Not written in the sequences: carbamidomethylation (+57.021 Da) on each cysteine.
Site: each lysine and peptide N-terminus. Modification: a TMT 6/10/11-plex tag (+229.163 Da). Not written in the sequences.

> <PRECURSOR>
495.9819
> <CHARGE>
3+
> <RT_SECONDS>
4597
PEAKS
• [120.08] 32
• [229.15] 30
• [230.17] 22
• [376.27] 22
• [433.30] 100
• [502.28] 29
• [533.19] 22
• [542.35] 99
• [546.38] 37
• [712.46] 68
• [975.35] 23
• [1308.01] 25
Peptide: ALAGIGEVLGK (confident)
Mods: only the fixed ones; Precursor mass error: -6.3 ppm; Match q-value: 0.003; Source protein: Barrier-to-autointegration factor (banf1, Q6P026); Residues: 23-33; Organism: Danio rerio; Residues whose order the peaks leave open: A1-G4, I5-G6, E7-V8
Fragment assignments: 433.30 y2, 542.35 b4, 712.46 b6, 546.38 y3, 230.17 cleaved tag, 376.27 y1

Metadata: Material from Danio rerio was analysed. Tissue homogenized in urea/thiourea/CHAPS/TEAB; TCEP reduction, iodoacetamide alkylation, overnight trypsin digestion; TMT-6plex labelling and pooling; nanoLC gradient 5–95% acetonitrile, data-dependent acquisition on Q Exactive. The protein sample was treated with trypsin for digestion. Acquired on Q Exactive.